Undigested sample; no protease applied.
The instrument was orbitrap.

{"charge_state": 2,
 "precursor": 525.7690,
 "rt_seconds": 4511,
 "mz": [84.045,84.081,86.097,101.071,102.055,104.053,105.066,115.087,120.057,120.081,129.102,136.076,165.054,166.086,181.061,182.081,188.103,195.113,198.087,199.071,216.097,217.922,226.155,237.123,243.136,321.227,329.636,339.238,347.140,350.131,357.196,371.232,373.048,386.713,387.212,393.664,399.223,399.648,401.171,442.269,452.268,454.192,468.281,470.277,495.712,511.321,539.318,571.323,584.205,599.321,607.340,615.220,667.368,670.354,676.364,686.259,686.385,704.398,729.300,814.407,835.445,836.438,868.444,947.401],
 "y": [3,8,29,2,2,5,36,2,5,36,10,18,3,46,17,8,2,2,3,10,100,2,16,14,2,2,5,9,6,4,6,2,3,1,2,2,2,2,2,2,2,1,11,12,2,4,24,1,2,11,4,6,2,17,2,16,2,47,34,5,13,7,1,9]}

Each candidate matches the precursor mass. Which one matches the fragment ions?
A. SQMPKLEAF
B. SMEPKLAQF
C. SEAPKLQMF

A fits best.

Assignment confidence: 99%
Annotated peaks: y1 = 166.086, y2 = 237.123, y5 = 607.340, y6 = 704.398, y7 = 835.445, b2 = 216.097, b3 = 347.140, b7 = 814.407, y6-18 = 686.385, b2-18 = 198.087, b2-17 = 199.071, b6-18 = 667.368, a2 = 188.103, int PK = 226.155, int LE = 243.136, int PKL = 339.238, int MPK = 357.196, int KLEA = 442.269, int PKLE = 468.281, int MPKL = 470.277, int PKLEA = 539.318, E-18 immonium = 84.045, K-17 immonium = 84.081, L/I immonium = 86.097, Q immonium = 101.071, E immonium = 102.055, M immonium = 104.053, F immonium = 120.081